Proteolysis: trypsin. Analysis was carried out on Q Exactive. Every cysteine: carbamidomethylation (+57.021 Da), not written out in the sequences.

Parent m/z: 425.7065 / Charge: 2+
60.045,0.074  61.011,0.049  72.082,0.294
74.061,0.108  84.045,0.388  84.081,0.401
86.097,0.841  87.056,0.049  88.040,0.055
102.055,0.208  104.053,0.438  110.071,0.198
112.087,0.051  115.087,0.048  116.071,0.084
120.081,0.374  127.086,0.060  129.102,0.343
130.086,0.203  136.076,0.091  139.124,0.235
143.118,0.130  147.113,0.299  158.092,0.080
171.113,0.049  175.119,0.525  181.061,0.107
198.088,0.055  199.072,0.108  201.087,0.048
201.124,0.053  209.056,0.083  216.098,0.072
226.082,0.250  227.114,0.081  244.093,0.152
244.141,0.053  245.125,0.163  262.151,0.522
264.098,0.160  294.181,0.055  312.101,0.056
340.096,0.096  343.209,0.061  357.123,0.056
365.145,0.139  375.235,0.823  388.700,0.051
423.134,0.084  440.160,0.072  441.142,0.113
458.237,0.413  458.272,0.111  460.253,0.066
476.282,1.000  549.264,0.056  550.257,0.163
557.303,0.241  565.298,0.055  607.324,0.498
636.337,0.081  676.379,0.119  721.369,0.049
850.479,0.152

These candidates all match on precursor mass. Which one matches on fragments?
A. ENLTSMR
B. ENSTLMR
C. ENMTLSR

C, which is ENMTLSR.

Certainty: 99%
Explained peaks:
| m/z | ion |
|---|---|
| 175.119 | y1 |
| 262.151 | y2 |
| 375.235 | y3 |
| 476.282 | y4 |
| 607.324 | y5 |
| 721.369 | y6 |
| 244.093 | b2 |
| 158.092 | y1-17 |
| 244.141 | y2-18 |
| 245.125 | y2-17 |
| 458.272 | y4-18 |
| 226.082 | b2-18 |
| 357.123 | b3-18 |
| 102.055 | a1 |
| 216.098 | a2 |
| 201.124 | LS internal |
| 60.045 | Imm-S |
| 74.061 | Imm-T |
| 84.045 | Imm-E-18 |
| 86.097 | Imm-L/I |
| 87.056 | Imm-N |
| 104.053 | Imm-M |
| 112.087 | Imm-R-17 |